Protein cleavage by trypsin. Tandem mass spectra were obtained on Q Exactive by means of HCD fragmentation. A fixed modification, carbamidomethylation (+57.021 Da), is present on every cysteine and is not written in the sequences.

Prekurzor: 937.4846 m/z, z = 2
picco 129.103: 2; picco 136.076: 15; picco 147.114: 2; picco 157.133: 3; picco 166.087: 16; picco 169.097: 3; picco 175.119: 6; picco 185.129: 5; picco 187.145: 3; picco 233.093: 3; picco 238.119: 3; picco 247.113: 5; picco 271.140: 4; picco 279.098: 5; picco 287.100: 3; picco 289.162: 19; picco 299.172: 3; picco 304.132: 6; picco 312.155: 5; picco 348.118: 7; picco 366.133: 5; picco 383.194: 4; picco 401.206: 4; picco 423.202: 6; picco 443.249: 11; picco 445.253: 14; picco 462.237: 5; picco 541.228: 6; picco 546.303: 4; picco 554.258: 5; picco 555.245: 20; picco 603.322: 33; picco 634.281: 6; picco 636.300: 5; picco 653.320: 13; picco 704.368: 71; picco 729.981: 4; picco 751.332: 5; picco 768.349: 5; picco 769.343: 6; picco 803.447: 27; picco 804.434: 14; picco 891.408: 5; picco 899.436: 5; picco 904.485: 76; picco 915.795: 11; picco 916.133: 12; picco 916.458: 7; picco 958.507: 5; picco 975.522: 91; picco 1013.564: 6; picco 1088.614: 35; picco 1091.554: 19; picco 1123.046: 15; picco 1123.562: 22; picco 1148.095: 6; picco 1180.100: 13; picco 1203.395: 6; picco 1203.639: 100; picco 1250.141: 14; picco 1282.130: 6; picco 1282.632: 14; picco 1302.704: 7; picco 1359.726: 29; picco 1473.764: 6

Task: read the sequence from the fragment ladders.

At charge 2+, a precursor m/z of 937.4846 gives a neutral mass of 1872.955 Da.

Stepping through the y ions from the C-terminus, beginning from water plus a proton (19.018):
y1 175.119: +156.101 = R
y? 289.162: +114.043 = perhaps N, or G + G
y? 445.253: +156.091 = a gap (could be R, or G + V, in either order)
y? 546.303: +101.050 = T
y? 603.322: +57.019 = G
y? 704.368: +101.046 = T
y? 803.447: +99.079 = V
y? 904.485: +101.038 = T
y? 975.522: +71.037 = A
y? 1088.614: +113.092 = L/I
y? 1203.639: +115.025 = D
y? 1302.704: +99.065 = V
y? 1359.726: +57.022 = G
y? 1473.764: +114.038 = N
Intact peptide (MH+) less the final y ion: 400.20 = an unresolved gap

Take a proton (1.007) as the start and read the b series from the N-terminus:
b2 185.129: +184.122 = a gap (could be A + L/I, in either order)
b4 401.206: +216.077 = a gap (could be D + T, or E + S, in either order)
b? 899.436: +498.230 = an unresolved gap

So far the sequence reads <gap 184.122><gap 216.077>NGVDLATVTGT<gap 156.091><gap 114.043>R, with masses in place of the unread parts. Any L could be I.

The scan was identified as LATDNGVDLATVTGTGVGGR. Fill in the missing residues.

LA weighs 184.121, for the gap of 184.122.
TD weighs 216.075, for the gap of 216.077.
GV weighs 156.090, for the gap of 156.091.
GG weighs 114.043, for the gap of 114.043.
Its calculated mass is 1872.954 Da, and the precursor gives 1872.955.

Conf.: almost certain
Peak labels: 1203.639 is y13, 975.522 is y11, 904.485 is y10, 704.368 is y8, 1088.614 is y12, 603.322 is y7, 1359.726 is y15, 803.447 is y9, 555.245 is b6-NH3, 289.162 is y3, 445.253 is y5, 653.320 is b7-H2O, 1302.704 is y14, 1473.764 is y16, 175.119 is y1, 769.343 is b8-NH3, 185.129 is b2, 554.258 is b6-H2O, 958.507 is y11-NH3, 899.436 is b9, 768.349 is b8-H2O, 383.194 is b4-H2O, 546.303 is y6, 401.206 is b4, 271.140 is internal NGV, 157.133 is a2, 287.100 is internal DNG